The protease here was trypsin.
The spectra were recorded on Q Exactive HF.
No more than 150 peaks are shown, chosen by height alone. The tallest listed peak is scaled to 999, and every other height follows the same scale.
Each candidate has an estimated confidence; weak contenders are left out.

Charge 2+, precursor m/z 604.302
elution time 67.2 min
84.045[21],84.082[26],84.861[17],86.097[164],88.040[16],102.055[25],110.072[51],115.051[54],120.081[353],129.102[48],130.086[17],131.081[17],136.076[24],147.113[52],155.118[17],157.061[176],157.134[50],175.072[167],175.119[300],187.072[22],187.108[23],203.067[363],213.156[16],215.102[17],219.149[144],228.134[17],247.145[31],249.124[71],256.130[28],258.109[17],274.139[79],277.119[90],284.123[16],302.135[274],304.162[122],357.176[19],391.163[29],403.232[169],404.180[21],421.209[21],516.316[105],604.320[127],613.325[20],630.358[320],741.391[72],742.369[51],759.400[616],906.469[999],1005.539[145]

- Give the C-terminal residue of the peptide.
  Arginine (R)

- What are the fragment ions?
  175.119 y1 +R, 304.162 y2 +E, 403.232 y3 +V, 516.316 y4 +L, 630.358 y5 +N, 759.400 y6 +E, 906.469 y7 +F, 1005.539 y8 +V, 203.067 b2 +SD, 302.135 b3 +V, 613.325 y5-NH3, 741.391 y6-H2O, 742.369 y6-NH3, 284.123 b3-H2O, 175.072 a2, 274.139 a3, 187.108 internal DV-CO, 215.102 internal DV, 219.149 internal VF-CO, 228.134 internal NL, 247.145 internal VF, 249.124 internal FE-CO, 277.119 internal FE, 357.176 internal ENL, 391.163 internal FEN, 84.045 immonium E-H2O, 86.097 immonium L/I, 88.040 immonium D, 102.055 immonium E, 120.081 immonium F

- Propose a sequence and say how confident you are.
  SDVFENLVER
Probability: 99%
Not ruled out: none in contention

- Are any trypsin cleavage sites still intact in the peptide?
  None present.

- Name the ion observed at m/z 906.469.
  The annotation at m/z 906.469 is y7, which stands for the last 7 residues (FENLVER), charge 1+.